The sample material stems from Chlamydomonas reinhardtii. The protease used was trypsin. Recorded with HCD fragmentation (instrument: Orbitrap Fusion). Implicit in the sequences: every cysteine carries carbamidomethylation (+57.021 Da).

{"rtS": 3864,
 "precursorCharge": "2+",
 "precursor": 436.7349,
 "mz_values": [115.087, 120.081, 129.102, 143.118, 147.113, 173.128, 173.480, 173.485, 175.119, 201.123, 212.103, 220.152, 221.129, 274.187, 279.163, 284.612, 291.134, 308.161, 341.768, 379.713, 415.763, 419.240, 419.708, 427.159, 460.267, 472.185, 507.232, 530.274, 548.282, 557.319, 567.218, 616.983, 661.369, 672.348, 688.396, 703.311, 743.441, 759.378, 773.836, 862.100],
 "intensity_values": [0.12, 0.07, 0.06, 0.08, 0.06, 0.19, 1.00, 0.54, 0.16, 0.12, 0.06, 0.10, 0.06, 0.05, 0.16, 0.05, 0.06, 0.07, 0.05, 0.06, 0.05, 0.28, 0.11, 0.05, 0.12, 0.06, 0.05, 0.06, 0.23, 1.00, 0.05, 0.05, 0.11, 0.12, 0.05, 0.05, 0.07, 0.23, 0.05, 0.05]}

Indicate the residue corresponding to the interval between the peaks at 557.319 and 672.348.
A residue mass of 115.027, that of aspartate (D), matches the observed gap of 115.029.

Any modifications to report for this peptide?
No modifications to list.

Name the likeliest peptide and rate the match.
LSDPWVR
Confidence: firm, 99%

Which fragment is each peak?
173.128 = a2+, 175.119 = y1+, 201.123 = b2+, 274.187 = y2+, 279.163 = y4++, 460.267 = y3+, 557.319 = y4+, 672.348 = y5+, 759.378 = y6+